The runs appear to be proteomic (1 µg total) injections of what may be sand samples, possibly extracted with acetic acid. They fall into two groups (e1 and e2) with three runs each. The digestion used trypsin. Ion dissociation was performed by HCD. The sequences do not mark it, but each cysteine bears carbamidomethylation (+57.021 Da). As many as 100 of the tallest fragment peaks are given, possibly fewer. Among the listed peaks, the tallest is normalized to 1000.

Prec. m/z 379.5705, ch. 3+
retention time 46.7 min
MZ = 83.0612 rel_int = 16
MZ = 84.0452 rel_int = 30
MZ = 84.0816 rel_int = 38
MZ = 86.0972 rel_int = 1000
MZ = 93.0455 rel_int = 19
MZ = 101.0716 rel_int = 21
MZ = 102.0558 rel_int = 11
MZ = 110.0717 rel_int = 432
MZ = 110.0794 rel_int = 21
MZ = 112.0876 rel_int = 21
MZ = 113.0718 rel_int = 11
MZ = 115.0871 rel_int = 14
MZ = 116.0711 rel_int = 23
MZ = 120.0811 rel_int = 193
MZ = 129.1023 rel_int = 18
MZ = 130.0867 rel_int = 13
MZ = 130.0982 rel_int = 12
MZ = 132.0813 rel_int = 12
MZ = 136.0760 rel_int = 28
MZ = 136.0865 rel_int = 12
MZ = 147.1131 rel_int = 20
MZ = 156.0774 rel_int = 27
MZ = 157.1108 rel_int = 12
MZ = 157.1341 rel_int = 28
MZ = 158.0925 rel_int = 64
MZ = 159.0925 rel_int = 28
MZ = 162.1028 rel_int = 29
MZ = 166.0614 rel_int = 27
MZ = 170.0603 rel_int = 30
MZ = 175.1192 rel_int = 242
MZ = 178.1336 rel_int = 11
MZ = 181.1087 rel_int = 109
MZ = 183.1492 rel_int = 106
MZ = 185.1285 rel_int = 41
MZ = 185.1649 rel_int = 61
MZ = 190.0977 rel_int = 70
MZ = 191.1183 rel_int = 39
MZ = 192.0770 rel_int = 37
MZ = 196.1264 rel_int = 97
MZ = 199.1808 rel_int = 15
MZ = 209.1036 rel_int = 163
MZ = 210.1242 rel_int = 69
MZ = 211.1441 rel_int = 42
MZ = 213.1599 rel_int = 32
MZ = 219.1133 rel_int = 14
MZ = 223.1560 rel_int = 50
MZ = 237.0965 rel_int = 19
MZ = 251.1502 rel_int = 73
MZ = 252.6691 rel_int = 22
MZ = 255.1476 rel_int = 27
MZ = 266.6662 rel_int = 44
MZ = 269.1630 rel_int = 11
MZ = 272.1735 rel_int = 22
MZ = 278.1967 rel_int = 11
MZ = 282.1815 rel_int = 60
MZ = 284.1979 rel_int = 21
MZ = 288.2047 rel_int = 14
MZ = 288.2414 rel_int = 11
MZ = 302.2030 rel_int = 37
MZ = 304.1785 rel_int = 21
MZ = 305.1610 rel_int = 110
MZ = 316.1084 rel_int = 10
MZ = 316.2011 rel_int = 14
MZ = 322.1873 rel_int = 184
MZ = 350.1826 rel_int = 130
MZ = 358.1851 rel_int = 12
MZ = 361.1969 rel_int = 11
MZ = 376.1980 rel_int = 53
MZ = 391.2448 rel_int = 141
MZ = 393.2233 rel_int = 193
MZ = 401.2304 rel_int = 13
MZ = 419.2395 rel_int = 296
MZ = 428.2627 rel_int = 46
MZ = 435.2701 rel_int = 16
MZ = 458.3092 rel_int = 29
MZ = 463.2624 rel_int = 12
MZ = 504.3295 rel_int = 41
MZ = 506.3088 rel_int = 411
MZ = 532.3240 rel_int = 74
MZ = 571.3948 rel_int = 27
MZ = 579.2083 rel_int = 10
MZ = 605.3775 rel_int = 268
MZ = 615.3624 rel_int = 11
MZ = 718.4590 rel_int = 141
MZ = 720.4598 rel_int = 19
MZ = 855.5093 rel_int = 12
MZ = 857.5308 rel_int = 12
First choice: PIAHLVLAFR - 99%
Formula: C55H89N15O11
Precursor error: +2.7 ppm
Intensity explained: 81%
Backbone bonds with an ion: 8 of 9
Precursor neutral mass: 1135.690 Da
Stretches of unproven order: P1-I2
Peaks accounted for: {"175.1192": "y1+", "322.1873": "y2+", "393.2233": "y3+", "506.3088": "y4+", "605.3775": "y5+", "718.4590": "y6+", "428.2627": "y7++", "211.1441": "b2+", "282.1815": "b3+", "419.2395": "b4+", "210.1242": "b4++", "532.3240": "b5+", "266.6662": "b5++", "316.2011": "b6++", "158.0925": "y1-NH3+", "304.1785": "y2-H2O+", "305.1610": "y2-NH3+", "376.1980": "y3-NH3+", "401.2304": "b4-H2O+", "183.1492": "a2+", "391.2448": "a4+", "504.3295": "a5+", "157.1341": "IA-CO internal", "181.1087": "AH-CO internal", "185.1285": "IA internal", "185.1649": "LV-CO internal", "191.1183": "AF-CO internal", "209.1036": "AH internal", "213.1599": "LV internal", "219.1133": "AF internal", "223.1560": "HL-CO internal", "251.1502": "HL internal", "284.1979": "VLA internal", "435.2701": "IAHL internal", "86.0972": "imm(L/I)", "110.0717": "imm(H)", "112.0876": "imm(R-NH3)", "120.0811": "imm(F)"}